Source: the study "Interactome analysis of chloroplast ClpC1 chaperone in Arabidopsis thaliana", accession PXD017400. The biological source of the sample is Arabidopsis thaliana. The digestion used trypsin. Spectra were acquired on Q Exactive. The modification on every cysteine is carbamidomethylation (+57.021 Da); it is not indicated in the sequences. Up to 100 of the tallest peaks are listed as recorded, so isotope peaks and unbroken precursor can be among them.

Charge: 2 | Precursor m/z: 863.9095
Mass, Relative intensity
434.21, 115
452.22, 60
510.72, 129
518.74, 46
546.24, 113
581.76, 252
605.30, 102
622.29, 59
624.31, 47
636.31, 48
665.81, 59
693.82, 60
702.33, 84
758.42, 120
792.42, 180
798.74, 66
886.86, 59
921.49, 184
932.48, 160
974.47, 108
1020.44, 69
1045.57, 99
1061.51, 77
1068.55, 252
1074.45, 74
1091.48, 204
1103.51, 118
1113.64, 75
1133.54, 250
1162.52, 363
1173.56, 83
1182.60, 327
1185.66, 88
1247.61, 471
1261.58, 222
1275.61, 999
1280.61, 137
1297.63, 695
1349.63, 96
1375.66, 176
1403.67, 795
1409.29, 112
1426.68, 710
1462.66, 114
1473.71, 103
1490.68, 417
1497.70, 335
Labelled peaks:
434.21  y4-H2O
452.22  y4
546.24  b10(2+)
581.76  b11(2+)
693.82  b13-NH3(2+)
702.33  b13(2+)
792.42  y7
921.49  y8
1068.55  y9
1074.45  b10-NH3
1091.48  b10
1162.52  b11
1182.60  y10
1247.61  a12
1275.61  b12
1280.61  y11-NH3
1297.63  y11
1375.66  a13
1403.67  b13
1426.68  y12
1490.68  b14
1497.70  y13
Putative peptide: AASAEDNFERALQSFA
Est. probability: 99%
Mods: none | Chemical formula: C74H111N21O27 | Error: +5.0 ppm | Explained intensity: 74% | Backbone bonds with an ion: 12 of 15 | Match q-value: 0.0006 | From protein: Coatomer subunit epsilon-1 (At1g30630, Q9SA78) | Residues: 277-292 | Organism: Arabidopsis thaliana | Order not shown by the fragments: A1-S3, F15-A16